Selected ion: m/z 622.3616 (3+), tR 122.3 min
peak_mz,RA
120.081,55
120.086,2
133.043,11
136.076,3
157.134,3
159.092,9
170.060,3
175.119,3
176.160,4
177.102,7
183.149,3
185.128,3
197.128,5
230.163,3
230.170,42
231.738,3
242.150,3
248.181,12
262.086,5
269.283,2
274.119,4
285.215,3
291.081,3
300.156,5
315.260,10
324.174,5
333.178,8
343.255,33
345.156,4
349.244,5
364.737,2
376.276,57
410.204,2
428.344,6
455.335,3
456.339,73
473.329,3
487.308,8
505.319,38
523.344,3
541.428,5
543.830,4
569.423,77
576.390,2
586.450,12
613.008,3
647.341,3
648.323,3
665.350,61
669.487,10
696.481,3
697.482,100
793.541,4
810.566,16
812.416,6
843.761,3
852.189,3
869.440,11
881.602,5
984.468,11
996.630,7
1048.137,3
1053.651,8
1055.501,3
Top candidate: (tmt)-LLIQLADGFC(cam)EK(tmt)
Chance of being right: 99%
Molecular formula: C79[13C]8H143N17[15N]2O23S | Calculated mass: 1864.0534 Da | Error: +5.1 ppm | Matched intensity: 84% | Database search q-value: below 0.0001 | Protein: Triple functional domain protein (Trio, Q0KL02) | Residues: 1198-1209 | Precursor neutral mass: 1864.063 Da | Residues whose order the peaks leave open: none
What each peak is:
m/z 697.482: b4
m/z 569.423: b3
m/z 456.339: b2
m/z 665.350: y3
m/z 376.276: y1
m/z 120.081: immonium F
m/z 230.170: intact tag
m/z 505.319: y2
m/z 343.255: b1
m/z 810.566: b5
m/z 869.440: y5
m/z 984.468: y6
m/z 133.043: immonium C(cam)
m/z 315.260: a1
m/z 669.487: a4
m/z 487.308: y2-H2O
m/z 1053.651: b8
m/z 333.178: y3^2
m/z 996.630: b7
m/z 428.344: a2
m/z 812.416: y4
m/z 881.602: b6
m/z 300.156: LAD internal
m/z 541.428: a3
m/z 324.174: y3-H2O^2
m/z 793.541: b5-NH3
m/z 1055.501: y7
m/z 648.323: y3-NH3
m/z 242.150: IQ internal
m/z 185.128: LA internal
m/z 647.341: y3-H2O
m/z 157.134: LA-CO internal

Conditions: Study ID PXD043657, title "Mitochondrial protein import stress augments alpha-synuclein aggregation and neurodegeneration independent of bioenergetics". Taxon: Mus musculus. The sample: material: spinal cord, Triton X-100 insoluble fraction; extract: 0.5% Triton X-100 insoluble fraction. Digestion protease: trypsin. For these measurements the instrument was Orbitrap Fusion Lumos.